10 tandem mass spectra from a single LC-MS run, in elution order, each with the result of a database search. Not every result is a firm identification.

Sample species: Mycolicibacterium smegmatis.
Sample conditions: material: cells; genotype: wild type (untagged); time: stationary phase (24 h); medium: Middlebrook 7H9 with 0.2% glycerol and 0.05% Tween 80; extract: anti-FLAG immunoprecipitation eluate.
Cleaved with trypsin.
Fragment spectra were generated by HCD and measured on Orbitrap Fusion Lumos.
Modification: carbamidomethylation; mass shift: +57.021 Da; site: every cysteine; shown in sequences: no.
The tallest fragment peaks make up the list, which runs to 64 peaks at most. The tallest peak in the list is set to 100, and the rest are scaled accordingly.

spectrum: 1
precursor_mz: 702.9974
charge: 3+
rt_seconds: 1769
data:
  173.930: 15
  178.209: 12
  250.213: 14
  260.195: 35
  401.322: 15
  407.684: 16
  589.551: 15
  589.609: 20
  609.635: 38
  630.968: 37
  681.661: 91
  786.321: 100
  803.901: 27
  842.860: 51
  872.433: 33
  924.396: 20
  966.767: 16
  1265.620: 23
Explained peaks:
260.195	y2
1265.620	y11
803.901	y14²⁺
872.433	y15²⁺
630.968	y16³⁺
786.321	b14²⁺
842.860	b15²⁺
924.396	b16²⁺
681.661	p-CH4SO³⁺
Putative peptide: SEM(+15.99)HANRPDSDSLDIYLK [0.90]
Molecular formula: C88H139N25O33S
Theoretical neutral mass: 2105.9688 Da
Precursor error: +0.8 ppm

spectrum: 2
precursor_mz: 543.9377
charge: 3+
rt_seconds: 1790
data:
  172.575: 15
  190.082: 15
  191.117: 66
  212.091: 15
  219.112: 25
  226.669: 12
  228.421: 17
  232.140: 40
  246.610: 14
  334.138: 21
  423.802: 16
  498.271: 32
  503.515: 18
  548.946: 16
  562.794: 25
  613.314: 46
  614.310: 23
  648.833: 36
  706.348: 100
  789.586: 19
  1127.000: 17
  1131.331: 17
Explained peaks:
232.140	y2
498.271	y10²⁺
562.794	y11²⁺
613.314	y12²⁺
648.833	y13²⁺
706.348	y14²⁺
219.112	b2
334.138	b3
191.117	a2
Putative peptide: AFDATELGRAPGPDGR [0.90]
Molecular formula: C69H108N22O24
Theoretical neutral mass: 1628.7907 Da
Precursor error: +0.4 ppm

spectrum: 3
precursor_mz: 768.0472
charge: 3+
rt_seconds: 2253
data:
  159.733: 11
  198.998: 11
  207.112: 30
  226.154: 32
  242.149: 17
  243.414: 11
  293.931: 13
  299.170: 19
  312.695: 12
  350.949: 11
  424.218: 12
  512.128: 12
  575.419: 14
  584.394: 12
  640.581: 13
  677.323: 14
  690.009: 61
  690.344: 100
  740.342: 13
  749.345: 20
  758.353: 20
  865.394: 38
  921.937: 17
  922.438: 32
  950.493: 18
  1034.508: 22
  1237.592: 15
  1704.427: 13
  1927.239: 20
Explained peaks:
1237.592	y12
865.394	y16²⁺
921.937	y17²⁺
1034.508	y19²⁺
690.009	y19³⁺
950.493	b8
207.112	a2
690.344	y19³⁺ iso1
922.438	y17²⁺ iso1
Putative peptide: SFPKIEFTDSEAGAKEFPSSK [0.90]
Molecular formula: C104H156N24O35
Theoretical neutral mass: 2301.1165 Da
Precursor error: +1.4 ppm

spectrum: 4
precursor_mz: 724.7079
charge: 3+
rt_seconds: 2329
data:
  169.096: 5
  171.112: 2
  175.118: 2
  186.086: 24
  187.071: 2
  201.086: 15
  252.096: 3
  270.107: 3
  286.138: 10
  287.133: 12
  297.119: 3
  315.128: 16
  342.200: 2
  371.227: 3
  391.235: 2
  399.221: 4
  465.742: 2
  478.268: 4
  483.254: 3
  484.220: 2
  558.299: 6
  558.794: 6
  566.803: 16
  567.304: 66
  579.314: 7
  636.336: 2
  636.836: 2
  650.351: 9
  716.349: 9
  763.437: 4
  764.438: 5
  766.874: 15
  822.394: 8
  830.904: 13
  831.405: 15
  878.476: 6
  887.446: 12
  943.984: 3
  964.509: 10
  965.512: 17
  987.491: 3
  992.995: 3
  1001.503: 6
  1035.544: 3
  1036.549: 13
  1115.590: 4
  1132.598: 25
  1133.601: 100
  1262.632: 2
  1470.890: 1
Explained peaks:
175.118	y1
636.336	y12²⁺
716.349	y13²⁺
766.874	y14²⁺
830.904	y15²⁺
887.446	y16²⁺
943.984	y17²⁺
1001.503	y18²⁺
171.112	b2
286.138	b3
399.221	b4
287.133	y2-NH3
822.394	y15-NH3²⁺
992.995	y18-NH3²⁺
371.227	a4
636.836	y12²⁺ iso1
831.405	y15²⁺ iso1
Putative peptide: AVDLLQTCSAALSSTPRPER [0.90]
Molecular formula: C90H154N28O32S
Theoretical neutral mass: 2171.1005 Da
Precursor error: +0.6 ppm
Probable second peptide in the scan: GGAEPASNLATSMLK, 2+, precursor 723.87. Ions: b3 186.086, b4 315.128, y3 391.235, y4 478.268, y5 579.314, y6 650.351, y7 763.437, y9 964.509, y10 1035.544, y11 1132.598

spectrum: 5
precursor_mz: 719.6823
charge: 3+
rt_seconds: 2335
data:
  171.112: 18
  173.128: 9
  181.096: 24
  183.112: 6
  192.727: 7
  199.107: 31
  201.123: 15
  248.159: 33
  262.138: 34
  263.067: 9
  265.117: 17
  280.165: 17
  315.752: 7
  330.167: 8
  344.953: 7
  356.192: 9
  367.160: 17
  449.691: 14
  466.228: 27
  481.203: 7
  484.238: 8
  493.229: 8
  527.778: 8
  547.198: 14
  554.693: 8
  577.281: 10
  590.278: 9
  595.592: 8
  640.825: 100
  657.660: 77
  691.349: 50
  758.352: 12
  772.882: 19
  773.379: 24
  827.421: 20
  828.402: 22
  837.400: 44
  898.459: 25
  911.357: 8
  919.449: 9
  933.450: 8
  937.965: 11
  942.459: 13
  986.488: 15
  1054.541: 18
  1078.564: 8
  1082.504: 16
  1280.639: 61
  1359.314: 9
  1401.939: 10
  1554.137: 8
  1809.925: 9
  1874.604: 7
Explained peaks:
248.159	y2
577.281	y5
827.421	y7
898.459	y8
1054.541	y10
527.778	y10²⁺
1280.639	y12
640.825	y12²⁺
691.349	y13²⁺
772.882	y14²⁺
837.400	y15²⁺
657.660	y18³⁺
484.238	b5
828.402	y15-H2O²⁺
367.160	b4-H2O
466.228	b5-H2O
171.112	internal VA
173.128	internal TV-CO
181.096	internal PT-H2O
183.112	internal TV-H2O
199.107	internal PT
201.123	internal TV
265.117	internal YT
330.167	internal TVE
493.229	internal TVEY
590.278	internal PTVEY
773.379	y14²⁺ iso1
Putative peptide: ADPTVEYTPEGVAHLEAETK [0.90]
Molecular formula: C94H145N23O35
Theoretical neutral mass: 2156.0273 Da
Precursor error: -1.1 ppm

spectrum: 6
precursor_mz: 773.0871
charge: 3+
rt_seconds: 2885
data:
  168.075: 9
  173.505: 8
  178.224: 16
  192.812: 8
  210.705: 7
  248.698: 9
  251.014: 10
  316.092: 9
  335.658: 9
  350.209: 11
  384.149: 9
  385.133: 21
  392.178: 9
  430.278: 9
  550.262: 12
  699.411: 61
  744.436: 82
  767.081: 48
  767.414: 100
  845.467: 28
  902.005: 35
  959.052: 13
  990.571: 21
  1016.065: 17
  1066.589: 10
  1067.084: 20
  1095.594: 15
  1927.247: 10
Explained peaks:
699.411	y6
350.209	y6²⁺
990.571	y8
744.436	y12²⁺
845.467	y14²⁺
902.005	y15²⁺
1016.065	y17²⁺
1066.589	y18²⁺
168.075	b2-H2O
384.149	b4-H2O
385.133	b4-NH3
767.081	p-H2O³⁺
767.414	p-NH3³⁺
392.178	internal LDY
1067.084	y18²⁺ iso1
Putative peptide: QGTDLLSDIRLDYKPVVQTR [0.90]
Molecular formula: C101H169N29O33
Theoretical neutral mass: 2316.2438 Da
Precursor error: -1.8 ppm

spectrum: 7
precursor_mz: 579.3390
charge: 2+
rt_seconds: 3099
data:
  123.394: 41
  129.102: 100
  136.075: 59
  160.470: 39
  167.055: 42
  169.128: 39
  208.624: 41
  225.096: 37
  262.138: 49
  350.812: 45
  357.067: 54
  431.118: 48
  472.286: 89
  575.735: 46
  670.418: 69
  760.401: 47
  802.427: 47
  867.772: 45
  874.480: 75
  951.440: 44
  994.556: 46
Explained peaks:
472.286	y4
670.418	y6
874.480	y8
Putative peptide: GLLGM(+15.99)VVPSLR [0.90]
Molecular formula: C51H92N14O14S
Theoretical neutral mass: 1156.6638 Da
Precursor error: -0.3 ppm

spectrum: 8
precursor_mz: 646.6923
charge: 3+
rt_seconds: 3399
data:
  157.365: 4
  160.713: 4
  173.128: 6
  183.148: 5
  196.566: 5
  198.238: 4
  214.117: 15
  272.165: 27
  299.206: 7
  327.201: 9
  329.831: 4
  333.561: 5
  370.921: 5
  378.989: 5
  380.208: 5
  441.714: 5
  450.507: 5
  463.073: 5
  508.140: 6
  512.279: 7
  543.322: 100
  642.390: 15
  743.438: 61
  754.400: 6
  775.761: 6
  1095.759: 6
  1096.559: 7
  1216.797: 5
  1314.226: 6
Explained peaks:
543.322	y5
272.165	y5²⁺
642.390	y6
743.438	y7
214.117	b3
327.201	b4
512.279	b6
754.400	b8
1096.559	b11
299.206	a4
Putative peptide: AAALGQIELDNVTVPLSAR [0.90]
Molecular formula: C84H144N24O28
Theoretical neutral mass: 1937.0582 Da
Precursor error: -1.6 ppm

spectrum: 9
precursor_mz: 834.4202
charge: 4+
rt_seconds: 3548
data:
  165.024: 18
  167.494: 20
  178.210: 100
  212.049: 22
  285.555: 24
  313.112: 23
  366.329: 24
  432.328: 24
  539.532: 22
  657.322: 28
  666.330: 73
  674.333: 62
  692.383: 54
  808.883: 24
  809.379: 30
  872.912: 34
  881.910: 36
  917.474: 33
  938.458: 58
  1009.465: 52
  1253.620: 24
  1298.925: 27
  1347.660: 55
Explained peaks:
666.330	y5
1009.465	y8
1347.660	y12
674.333	y12²⁺
881.910	y16²⁺
938.458	y17²⁺
657.322	b6
917.474	b8
808.883	y15-NH3²⁺
872.912	y16-H2O²⁺
809.379	y15-NH3²⁺ iso1
Putative peptide: QVSDQVLFTDGGVILEQGTPAAVIDDPQHER [0.60]

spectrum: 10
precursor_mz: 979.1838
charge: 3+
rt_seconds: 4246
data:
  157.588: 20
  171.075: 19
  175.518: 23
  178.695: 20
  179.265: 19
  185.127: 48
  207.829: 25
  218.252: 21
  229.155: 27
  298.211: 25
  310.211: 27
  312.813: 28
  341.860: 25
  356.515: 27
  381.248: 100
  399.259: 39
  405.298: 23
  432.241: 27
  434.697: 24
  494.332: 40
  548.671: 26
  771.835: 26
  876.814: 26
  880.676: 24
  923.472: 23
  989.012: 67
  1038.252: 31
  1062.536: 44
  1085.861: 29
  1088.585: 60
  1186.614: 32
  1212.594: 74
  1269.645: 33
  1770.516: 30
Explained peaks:
432.241	y4
1088.585	y11
989.012	y19²⁺
1062.536	y20²⁺
1212.594	y23²⁺
185.127	b2
298.211	b3
399.259	b4
381.248	b4-H2O
494.332	b5-H2O
Putative peptide: ALLTIGDQFPEYDLTAVVGGDLSKVDAK [0.90]
Molecular formula: C132H211N31O44
Theoretical neutral mass: 2934.5226 Da
Precursor error: +2.4 ppm